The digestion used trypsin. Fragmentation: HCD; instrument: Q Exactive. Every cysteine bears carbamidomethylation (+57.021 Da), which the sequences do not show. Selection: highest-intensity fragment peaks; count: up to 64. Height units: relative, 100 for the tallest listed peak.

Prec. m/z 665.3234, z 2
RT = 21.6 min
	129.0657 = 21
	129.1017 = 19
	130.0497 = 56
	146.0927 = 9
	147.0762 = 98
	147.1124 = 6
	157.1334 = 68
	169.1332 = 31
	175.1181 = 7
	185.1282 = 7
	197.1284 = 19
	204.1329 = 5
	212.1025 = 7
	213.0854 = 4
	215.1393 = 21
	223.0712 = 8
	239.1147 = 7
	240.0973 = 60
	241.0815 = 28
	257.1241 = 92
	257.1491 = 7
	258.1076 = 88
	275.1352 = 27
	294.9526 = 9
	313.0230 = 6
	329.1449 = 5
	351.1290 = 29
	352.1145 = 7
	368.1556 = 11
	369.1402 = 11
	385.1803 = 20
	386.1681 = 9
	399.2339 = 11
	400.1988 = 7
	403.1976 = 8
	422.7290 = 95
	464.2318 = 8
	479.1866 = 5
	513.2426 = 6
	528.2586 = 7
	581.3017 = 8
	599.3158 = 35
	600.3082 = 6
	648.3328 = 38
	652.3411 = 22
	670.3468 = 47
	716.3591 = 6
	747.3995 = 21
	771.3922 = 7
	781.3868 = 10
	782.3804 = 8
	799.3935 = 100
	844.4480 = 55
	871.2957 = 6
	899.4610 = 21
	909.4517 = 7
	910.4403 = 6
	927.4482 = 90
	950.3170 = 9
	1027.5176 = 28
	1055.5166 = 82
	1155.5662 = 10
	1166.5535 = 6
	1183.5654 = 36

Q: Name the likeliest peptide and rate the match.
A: EIRAEAEQQQQ - secure

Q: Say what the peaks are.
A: y1 = 147.0762; y2 = 275.1352; y3 = 403.1976; b3 = 399.2339; b5 = 599.3158; b6 = 670.3468; b7 = 799.3935; b7^2 = 400.1988; b8 = 927.4482; b8^2 = 464.2318; b9 = 1055.5166; b9^2 = 528.2586; b10 = 1183.5654; y1-H2O = 129.0657; y1-NH3 = 130.0497; y2-H2O = 257.1241; y2-NH3 = 258.1076; y3-H2O = 385.1803; y3-NH3 = 386.1681; y4-H2O = 513.2426; b5-H2O = 581.3017; b6-H2O = 652.3411; b7-H2O = 781.3868; b7-NH3 = 782.3804; b8-H2O = 909.4517; b8-NH3 = 910.4403; b10-NH3 = 1166.5535; a2 = 215.1393; a8 = 899.4610; a9 = 1027.5176; a10 = 1155.5662; int. AEQ = 329.1449

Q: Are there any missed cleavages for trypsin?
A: 1, located after R3.